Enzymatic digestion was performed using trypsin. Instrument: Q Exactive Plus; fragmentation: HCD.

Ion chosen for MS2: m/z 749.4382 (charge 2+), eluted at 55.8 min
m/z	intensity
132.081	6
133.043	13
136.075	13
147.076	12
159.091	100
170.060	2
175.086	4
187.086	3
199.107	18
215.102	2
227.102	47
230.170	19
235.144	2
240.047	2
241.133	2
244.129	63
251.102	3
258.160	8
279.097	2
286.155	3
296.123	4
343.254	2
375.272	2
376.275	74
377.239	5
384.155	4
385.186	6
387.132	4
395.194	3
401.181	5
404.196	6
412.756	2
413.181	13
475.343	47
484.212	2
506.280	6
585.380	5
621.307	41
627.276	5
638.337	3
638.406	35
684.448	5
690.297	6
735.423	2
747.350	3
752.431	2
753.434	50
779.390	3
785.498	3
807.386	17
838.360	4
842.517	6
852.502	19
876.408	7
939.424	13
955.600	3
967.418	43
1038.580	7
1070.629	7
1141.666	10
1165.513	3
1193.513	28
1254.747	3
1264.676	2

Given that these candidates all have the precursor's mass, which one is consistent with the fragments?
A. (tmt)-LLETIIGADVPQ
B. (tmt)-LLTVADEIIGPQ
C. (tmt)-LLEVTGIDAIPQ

Answer C: (tmt)-LLEVTGIDAIPQ. Matched b and y ions stand at 5 for A, 5 for B and 11 for C.

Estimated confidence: secure
Matched peaks:
147.076  y(1)
244.129  y(2)
343.254  b(1)
585.380  b(3)
684.448  b(4)
785.498  b(5)
842.517  b(6)
955.600  b(7)
1070.629  b(8)
1141.666  b(9)
1254.747  b(10)
227.102  y(2)-NH3
230.170  intact tag